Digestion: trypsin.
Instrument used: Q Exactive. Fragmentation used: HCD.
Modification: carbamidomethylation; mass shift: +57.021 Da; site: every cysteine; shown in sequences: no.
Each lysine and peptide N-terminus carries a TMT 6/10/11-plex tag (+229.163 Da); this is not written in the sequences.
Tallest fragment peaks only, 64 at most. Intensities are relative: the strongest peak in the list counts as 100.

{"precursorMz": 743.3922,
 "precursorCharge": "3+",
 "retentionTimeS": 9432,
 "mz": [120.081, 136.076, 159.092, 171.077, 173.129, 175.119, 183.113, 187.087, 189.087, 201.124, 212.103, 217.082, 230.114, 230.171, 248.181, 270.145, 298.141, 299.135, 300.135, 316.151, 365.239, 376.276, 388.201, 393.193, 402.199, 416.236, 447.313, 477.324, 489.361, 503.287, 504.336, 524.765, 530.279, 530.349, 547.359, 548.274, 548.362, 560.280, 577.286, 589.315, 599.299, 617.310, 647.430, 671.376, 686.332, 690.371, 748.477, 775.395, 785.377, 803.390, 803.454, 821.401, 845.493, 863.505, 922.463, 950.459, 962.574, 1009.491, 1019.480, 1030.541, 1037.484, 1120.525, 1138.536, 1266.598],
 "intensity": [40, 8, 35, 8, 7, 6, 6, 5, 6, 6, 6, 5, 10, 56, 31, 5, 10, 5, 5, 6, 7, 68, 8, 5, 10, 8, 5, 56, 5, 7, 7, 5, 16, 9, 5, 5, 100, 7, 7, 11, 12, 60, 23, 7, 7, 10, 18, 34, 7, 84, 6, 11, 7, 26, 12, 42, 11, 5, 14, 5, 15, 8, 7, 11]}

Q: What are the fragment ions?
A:
m/z 376.276: y1 +K
m/z 477.324: y2 +T
m/z 548.362: y3 +A
m/z 647.430: y4 +V
m/z 748.477: y5 +T
m/z 863.505: y6 +D
m/z 962.574: y7 +V
m/z 416.236: b2 +GE
m/z 530.279: b3 +N
m/z 617.310: b4 +S
m/z 803.390: b5 +W
m/z 950.459: b6 +F
m/z 1037.484: b7 +S
m/z 1138.536: b8 +T
m/z 1266.598: b9 +Q
m/z 530.349: y3-18
m/z 845.493: y6-18
m/z 599.299: b4-18
m/z 785.377: b5-18
m/z 1019.480: b7-18
m/z 1120.525: b8-18
m/z 589.315: a4
m/z 775.395: a5
m/z 922.463: a6
m/z 1009.491: a7
m/z 171.077: internal-ST-18
m/z 173.129: internal-TV-28
m/z 183.113: internal-TV-18
m/z 189.087: internal-ST
m/z 201.124: internal-TV
m/z 212.103: internal-TQ-18
m/z 217.082: internal-DT
m/z 230.114: internal-TQ
m/z 298.141: internal-VDT-18
m/z 316.151: internal-VDT
m/z 120.081: F immonium
m/z 159.092: W immonium
m/z 230.171: whole tag

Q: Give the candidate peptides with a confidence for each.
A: GENSWFSTQVDTVATK
How sure: high, 99%
Other contenders: none in contention